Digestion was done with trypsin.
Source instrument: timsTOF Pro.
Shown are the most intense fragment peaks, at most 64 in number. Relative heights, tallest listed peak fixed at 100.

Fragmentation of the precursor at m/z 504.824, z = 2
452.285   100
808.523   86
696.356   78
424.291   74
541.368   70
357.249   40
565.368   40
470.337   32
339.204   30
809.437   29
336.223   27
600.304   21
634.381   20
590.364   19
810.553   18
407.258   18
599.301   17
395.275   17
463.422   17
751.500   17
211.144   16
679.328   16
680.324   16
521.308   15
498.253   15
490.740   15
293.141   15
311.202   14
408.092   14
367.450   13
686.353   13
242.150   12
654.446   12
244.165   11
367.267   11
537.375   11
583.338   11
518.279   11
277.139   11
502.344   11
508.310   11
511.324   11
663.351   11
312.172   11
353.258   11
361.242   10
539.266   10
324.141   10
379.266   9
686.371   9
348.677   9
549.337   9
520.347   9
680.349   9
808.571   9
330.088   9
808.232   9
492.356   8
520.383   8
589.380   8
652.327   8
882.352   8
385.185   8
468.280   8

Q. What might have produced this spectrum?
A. TVGPLAILPK (confident)

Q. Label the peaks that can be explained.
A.
244.165: y2
357.249: y3
468.280: b5
470.337: y4
521.308: b6-H2O
541.368: y5
634.381: b7-H2O
654.446: y6
751.500: y7
808.523: y8

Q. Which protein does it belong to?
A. Zona pellucida sperm-binding protein 3 (A0A8C1YXV1, Cyprinus carpio), residues 435 to 444 (shared; other genes: 3).

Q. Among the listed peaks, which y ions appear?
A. y2, y3, y4, y5, y6, y7 and y8.

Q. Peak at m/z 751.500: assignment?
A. Assignment for m/z 751.500: y7, i.e. the last 7 residues (PLAILPK), charge 1+.

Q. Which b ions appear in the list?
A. b5.